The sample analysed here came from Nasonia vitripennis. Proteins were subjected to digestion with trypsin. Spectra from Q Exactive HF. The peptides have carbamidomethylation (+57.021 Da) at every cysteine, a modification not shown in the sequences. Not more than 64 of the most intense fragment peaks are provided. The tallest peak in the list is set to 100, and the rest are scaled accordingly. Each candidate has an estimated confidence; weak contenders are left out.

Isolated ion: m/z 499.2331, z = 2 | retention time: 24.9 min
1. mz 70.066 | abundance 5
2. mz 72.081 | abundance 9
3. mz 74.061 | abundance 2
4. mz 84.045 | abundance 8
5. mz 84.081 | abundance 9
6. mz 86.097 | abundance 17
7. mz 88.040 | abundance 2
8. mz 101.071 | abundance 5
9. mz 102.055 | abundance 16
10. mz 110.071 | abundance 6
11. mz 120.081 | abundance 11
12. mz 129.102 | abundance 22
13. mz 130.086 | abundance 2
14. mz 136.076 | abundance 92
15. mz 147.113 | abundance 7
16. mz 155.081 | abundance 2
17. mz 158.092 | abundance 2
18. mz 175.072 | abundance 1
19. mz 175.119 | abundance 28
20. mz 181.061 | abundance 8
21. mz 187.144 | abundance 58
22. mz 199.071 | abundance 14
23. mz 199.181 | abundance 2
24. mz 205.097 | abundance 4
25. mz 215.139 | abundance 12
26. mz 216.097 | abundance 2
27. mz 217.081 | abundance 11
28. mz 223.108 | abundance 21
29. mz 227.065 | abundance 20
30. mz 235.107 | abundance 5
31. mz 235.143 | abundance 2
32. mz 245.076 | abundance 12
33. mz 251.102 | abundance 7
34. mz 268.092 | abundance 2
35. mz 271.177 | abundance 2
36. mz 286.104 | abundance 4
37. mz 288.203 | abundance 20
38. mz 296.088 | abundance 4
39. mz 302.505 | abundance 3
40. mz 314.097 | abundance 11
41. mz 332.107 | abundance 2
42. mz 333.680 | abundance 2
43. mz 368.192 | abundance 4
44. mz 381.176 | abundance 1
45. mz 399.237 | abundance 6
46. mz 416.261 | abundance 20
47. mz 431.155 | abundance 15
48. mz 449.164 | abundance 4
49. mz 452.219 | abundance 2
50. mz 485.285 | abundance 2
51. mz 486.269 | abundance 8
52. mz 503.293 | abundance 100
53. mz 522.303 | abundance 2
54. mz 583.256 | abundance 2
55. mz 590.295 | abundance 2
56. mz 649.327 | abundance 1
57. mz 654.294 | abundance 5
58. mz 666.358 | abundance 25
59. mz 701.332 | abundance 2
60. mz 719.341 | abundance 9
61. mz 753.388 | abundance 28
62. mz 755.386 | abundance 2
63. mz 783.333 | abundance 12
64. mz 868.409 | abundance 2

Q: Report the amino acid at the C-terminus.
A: That is arginine (R).

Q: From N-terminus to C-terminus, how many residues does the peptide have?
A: Residue count: 8.

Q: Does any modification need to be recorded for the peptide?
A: The answer is no.

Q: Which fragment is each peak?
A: 84.045 (immonium E-H2O), 86.097 (immonium L/I), 88.040 (immonium D), 101.071 (immonium Q), 102.055 (a1+), 136.076 (immonium Y), 158.092 (y1-NH3+), 175.119 (y1+), 216.097 (internal-SQ), 217.081 (a2+), 223.108 (internal-SY-CO), 227.065 (b2-H2O+), 245.076 (b2+), 251.102 (internal-SY), 271.177 (y2-NH3+), 288.203 (y2+), 314.097 (b3-H2O+), 332.107 (b3+), 333.680 (y5++), 368.192 (y6-H2O++), 399.237 (y3-NH3+), 416.261 (y3+), 485.285 (y4-H2O+), 486.269 (y4-NH3+), 503.293 (y4+), 649.327 (y5-NH3+), 666.358 (y5+), 753.388 (y6+), 868.409 (y7+)

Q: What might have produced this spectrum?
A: EDSYSQLR
Confidence in the match: near certain